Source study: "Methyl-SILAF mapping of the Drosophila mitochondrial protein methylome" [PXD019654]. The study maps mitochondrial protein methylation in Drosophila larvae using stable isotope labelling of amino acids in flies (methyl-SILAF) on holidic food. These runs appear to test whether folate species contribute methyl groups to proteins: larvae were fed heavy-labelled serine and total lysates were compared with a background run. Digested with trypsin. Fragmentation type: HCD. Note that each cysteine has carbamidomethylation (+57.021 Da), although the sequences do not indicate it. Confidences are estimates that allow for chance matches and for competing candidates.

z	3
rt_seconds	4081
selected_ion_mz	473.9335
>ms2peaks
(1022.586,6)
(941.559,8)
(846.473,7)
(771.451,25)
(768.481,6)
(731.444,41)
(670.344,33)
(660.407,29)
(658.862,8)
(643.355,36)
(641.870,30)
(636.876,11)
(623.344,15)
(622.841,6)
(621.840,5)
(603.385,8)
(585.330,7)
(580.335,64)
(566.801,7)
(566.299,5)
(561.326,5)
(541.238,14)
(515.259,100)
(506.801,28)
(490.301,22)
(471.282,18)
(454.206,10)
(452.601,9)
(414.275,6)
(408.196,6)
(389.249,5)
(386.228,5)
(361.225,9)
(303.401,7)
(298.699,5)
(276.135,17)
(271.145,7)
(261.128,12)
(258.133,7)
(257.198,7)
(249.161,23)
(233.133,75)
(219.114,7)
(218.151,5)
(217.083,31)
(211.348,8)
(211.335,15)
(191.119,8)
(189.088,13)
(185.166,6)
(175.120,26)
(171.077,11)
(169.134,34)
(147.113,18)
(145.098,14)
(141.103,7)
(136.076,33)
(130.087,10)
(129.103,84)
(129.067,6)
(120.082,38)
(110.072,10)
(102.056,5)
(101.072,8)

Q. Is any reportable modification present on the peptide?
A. Yes. Modification(s): oxidation on M1.

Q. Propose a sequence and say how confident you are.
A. {"M(ox)IFAGLKKPNER": 0.99}

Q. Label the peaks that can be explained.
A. 175.120 (y1 +R), 515.259 (y4 +PNE), 258.133 (y4^2), 643.355 (y5 +K), 771.451 (y6 +K), 386.228 (y6^2), 941.559 (y8 +GL), 471.282 (y8^2), 506.801 (y9^2 +A), 580.335 (y10^2 +F), 636.876 (y11^2 +I), 261.128 (b2 +M(ox)I), 408.196 (b3 +F), 623.344 (b11^2), 233.133 (a2), 452.601 (p-CH4SO^3), 101.072 (internal-AG-CO), 129.067 (internal-AG), 191.119 (internal-FA-CO), 219.114 (internal-FA), 257.198 (internal-KK), 276.135 (internal-FAG), 102.056 (imm. E), 120.082 (imm. F)
Another precursor seems to contribute: TDAGLTITR (2+), giving 217.083 (b2), 389.249 (y3), 490.301 (y4), 603.385 (y5), 660.407 (y6), 731.444 (y7), 846.473 (y8)